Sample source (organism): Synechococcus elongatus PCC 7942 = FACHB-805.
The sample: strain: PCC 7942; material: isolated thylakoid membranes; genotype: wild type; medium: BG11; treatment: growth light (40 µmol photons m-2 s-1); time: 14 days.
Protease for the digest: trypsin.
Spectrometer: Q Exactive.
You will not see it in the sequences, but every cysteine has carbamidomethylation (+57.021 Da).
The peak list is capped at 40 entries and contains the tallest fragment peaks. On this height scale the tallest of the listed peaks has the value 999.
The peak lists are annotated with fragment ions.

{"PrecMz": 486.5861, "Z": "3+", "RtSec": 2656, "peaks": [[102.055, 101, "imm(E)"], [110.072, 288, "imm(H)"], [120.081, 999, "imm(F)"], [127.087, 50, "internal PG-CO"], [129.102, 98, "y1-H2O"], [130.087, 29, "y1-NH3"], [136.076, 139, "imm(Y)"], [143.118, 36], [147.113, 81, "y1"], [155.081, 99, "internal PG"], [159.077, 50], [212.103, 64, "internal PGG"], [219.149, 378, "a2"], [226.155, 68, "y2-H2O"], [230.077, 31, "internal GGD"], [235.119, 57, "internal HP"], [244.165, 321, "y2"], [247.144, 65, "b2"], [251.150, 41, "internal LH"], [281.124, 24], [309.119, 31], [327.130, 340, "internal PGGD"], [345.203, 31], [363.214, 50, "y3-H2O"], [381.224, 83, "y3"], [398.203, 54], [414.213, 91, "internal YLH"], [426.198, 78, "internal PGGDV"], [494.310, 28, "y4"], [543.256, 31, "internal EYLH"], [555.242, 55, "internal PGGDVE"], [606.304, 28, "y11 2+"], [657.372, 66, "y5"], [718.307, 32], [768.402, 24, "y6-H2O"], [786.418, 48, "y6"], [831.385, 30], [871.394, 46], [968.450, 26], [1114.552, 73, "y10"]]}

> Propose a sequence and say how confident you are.
VFPGGDVEYLHPK
Probability: 0.99
Runners-up: none found

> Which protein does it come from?
Photosystem I reaction center subunit II (Synpcc7942_1002, Q31PI7), residues 89 to 101.

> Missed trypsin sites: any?
None.